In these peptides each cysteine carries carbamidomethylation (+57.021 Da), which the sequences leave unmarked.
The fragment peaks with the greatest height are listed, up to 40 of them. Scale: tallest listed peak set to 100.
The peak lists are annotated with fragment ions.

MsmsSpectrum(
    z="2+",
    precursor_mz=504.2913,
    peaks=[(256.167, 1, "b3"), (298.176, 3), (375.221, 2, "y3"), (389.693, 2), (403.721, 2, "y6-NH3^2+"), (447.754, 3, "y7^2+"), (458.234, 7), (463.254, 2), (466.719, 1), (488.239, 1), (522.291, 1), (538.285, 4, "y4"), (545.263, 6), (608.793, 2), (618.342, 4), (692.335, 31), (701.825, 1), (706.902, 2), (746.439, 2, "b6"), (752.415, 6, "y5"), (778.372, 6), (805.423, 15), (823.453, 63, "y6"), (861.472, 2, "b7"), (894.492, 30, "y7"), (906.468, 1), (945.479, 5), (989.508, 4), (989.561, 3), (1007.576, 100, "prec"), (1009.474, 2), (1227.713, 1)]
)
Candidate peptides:
#1 LAAK[hydroxyisobutyryl]YLDK (90%)
Mods: hydroxyisobutyrylation on K4
Calculated monoisotopic mass: 1006.5699 Da
Explained intensity: 68%
From protein: Golgi-associated PDZ and coiled-coil motif-containing protein (Gopc, Q8BH60)
Location: 206-213
Measured neutral mass: 1006.568 Da
Order not fixed by the main ion series: none

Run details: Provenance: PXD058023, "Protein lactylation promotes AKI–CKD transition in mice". The analysed material came from Mus musculus. Conditions of this sample: material: kidney. The digestion used trypsin. Data were collected on timsTOF Pro. The peak lists were processed by MaxQuant, which moves fragments of known charge to their 1+ m/z.